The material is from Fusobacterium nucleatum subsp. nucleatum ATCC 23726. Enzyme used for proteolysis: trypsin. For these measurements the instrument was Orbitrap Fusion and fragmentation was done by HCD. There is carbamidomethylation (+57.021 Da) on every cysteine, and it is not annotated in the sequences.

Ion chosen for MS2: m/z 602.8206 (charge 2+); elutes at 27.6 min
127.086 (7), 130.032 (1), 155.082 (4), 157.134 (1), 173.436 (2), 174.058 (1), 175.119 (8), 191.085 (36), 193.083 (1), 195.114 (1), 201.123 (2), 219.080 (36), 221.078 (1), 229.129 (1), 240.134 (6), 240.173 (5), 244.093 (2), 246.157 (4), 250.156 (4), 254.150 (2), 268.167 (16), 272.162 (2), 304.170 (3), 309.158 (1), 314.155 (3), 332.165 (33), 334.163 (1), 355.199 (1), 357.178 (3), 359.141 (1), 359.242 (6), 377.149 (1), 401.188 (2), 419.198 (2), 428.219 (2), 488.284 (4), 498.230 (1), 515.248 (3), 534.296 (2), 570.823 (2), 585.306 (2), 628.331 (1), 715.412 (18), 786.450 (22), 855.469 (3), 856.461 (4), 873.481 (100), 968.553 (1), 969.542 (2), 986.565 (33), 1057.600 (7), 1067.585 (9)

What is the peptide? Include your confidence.
M[Oxidation]AISALNEIAR - fairly confident

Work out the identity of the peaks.
- 155.082: b2-64
- 175.119: y1
- 191.085: a2
- 201.123: int(IS)
- 219.080: b2
- 229.129: y2-17
- 244.093: int(NE)
- 246.157: y2
- 254.150: int(AIS-18)
- 268.167: b3-64
- 272.162: int(AIS)
- 304.170: a3
- 314.155: b3-18
- 332.165: b3
- 355.199: b4-64
- 357.178: int(LNE)
- 359.242: y3
- 401.188: b4-18
- 419.198: b4
- 428.219: int(ALNE)
- 488.284: y4
- 570.823: precursor-64^2
- 585.306: b6-18
- 715.412: y6
- 786.450: y7
- 855.469: y8-18
- 856.461: y8-17
- 873.481: y8
- 968.553: y9-18
- 969.542: y9-17
- 986.565: y9
- 1057.600: y10

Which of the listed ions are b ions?
b2, b3 and b4.

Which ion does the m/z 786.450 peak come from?
Assignment for m/z 786.450: y7, i.e. the last 7 residues (ALNEIAR), charge 1+.